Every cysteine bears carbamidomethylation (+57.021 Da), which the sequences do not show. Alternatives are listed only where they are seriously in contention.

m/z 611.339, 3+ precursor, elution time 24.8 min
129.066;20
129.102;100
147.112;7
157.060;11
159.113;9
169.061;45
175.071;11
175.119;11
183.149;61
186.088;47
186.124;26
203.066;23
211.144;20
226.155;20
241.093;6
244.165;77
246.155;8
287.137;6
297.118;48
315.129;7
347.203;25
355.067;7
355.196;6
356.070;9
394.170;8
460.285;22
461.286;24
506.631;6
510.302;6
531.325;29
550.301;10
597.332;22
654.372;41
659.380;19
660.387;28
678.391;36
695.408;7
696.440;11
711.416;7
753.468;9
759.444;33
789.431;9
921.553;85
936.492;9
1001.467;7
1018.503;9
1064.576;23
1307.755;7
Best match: EGQPLGGSGKPAGPGGLKPK (90%)
Chemical formula: C80H134N24O25
Calculated mass: 1830.9952 Da
Cleavages seen: 7 of 19
Protein: Microtubule-associated protein RP/EB family member 1 (DPMN_155014, A0A9D4J7I1)
Taxon: Dreissena polymorpha
Order not shown by the fragments: E1-Q3, P4-L5, G6-K10, P11-A12, P14-K18
Fragment annotation:
- y1, 147.112
- y2, 244.165
- y7, 696.440
- y8, 753.468
- y10, 921.553
- y10++, 461.286
- y15, 1307.755
- y15++, 654.372
- y17++, 759.444
- y17+++, 506.631
- b3, 315.129
- y1-H2O, 129.102
- y2-H2O, 226.155
- b2-H2O, 169.061
- b3-H2O, 297.118
- b4-H2O, 394.170
- a3, 287.137
Another precursor seems to contribute: SDDNEQALTAR, charge 2, m/z 610.28; its peaks: y1 175.119, b2 203.066, y2 246.155, y3 347.203, y4 460.285, y5 531.325, y6 659.380

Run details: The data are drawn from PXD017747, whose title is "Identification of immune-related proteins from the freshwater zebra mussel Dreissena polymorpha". The sample comes from Dreissena polymorpha. The peptides come from proteins digested with trypsin. Tandem mass spectra were obtained on Q Exactive HF.